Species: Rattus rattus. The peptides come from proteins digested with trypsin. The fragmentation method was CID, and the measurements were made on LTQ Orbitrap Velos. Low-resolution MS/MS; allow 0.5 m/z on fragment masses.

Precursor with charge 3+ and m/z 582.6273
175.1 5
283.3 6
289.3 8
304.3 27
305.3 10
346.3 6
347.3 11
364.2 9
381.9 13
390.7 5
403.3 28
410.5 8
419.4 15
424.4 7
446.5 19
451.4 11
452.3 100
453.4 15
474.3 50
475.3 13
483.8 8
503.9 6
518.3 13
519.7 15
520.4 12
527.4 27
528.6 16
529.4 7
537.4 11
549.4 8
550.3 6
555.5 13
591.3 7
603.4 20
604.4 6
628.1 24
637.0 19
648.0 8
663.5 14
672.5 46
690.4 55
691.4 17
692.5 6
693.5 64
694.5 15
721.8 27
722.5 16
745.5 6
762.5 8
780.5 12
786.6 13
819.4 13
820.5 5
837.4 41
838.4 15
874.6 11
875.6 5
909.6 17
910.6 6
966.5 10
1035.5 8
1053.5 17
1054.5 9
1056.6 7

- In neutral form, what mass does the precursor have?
  The calculation (m/z − 1.00728) × 3 returns 1744.860 Da.

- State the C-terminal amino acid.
  R, that is, arginine.

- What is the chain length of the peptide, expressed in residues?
  Its length is 12 residues.

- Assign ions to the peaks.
  y1+ 175.1, y2+ 304.3, y3+ 403.3, y7++ 419.4, a1+ 424.4, b1+ 452.3, b1+ isotope 453.4, y4+ 474.3, y4+ isotope 475.3, y8++ 483.8, y9++ 527.4, a2+ 537.4, y10++ 591.3, y5+ 603.4, y5+ isotope 604.4, b8-H2O++ 628.1, b8++ 637.0, y11++ 648.0, b9-H2O++ 663.5, b9++ 672.5, y6+ 690.4, y6+ isotope 691.4, b3+ 693.5, b3+ isotope 694.5, b4-H2O+ 762.5, b4+ 780.5, b11++ 786.6, y7-H2O+ 819.4, y7+ 837.4, y7+ isotope 838.4, b5+ 909.6, b5+ isotope 910.6, y8+ 966.5, y9-H2O+ 1035.5, y9+ 1053.5, y9+ isotope 1054.5, b6+ 1056.6

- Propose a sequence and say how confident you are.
  (itraq8)-FIQSEM(ox)SEAVER, near certain, 99%

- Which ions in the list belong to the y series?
  y1, y2, y3, y4, y5, y6, y7, y8, y9, y10 and y11.

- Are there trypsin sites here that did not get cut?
  No, none.

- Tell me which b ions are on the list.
  b1, b3, b4, b5, b6, b8, b9 and b11.

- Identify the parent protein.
  Proline-rich coiled-coil 2B (Prrc2b, D3ZZ51, Rattus norvegicus), residues 493 to 504.